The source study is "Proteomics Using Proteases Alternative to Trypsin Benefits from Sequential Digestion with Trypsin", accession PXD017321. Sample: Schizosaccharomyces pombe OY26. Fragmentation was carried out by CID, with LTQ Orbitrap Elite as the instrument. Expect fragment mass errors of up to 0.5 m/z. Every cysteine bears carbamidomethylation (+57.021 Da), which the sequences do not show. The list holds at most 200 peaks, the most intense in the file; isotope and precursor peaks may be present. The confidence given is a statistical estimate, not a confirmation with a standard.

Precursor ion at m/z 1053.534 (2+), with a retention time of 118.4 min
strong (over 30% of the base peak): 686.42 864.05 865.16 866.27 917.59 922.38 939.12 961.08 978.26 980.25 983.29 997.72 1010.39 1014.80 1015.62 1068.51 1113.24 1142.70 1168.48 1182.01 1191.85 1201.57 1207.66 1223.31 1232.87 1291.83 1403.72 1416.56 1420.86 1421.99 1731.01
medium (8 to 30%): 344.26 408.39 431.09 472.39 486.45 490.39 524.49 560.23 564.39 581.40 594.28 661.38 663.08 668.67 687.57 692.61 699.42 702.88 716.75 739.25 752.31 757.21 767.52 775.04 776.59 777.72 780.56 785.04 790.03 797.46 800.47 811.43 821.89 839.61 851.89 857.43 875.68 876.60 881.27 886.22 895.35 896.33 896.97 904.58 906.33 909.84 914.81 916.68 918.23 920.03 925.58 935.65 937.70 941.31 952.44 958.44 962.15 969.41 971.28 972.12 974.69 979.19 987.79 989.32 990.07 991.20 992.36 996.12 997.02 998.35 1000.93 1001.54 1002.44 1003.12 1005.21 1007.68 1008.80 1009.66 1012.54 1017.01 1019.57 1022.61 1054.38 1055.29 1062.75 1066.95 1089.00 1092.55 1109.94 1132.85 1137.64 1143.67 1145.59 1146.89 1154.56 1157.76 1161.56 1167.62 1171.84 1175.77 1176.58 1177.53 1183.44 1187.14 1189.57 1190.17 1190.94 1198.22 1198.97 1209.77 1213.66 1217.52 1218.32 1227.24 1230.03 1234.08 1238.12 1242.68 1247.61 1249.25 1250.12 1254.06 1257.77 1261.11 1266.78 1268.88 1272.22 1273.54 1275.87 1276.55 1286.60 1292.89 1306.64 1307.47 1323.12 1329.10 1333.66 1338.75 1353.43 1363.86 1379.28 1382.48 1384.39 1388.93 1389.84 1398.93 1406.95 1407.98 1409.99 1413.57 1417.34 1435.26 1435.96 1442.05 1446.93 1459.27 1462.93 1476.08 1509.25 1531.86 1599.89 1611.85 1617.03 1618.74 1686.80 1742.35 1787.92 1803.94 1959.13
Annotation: 490.39 y4; 661.38 b5; 686.42 y6; 687.57 y6 isotope; 776.59 b6; 875.68 b7; 916.68 y8; 1291.83 b11; 1292.89 b11 isotope; 1420.86 b12; 1599.89 b14-NH3; 1617.03 b14
ID: (ac)-TFRTLDVDSITEPVLTEQ
ID confidence: high
Not ruled out: n/a
Formula: C92H148N22O34
Theoretical neutral mass: 2105.0528 Da
Share of listed intensity explained: 7%
Bonds covered: 7 of 17
Source protein: Actin-related protein 2/3 complex subunit 5 (arc5, Q10316)
Taxon: Schizosaccharomyces pombe
Neutral mass: 2105.053 Da
Order not fixed by the main ion series: T1-L5, D8-I10, P13-V14, L15-Q18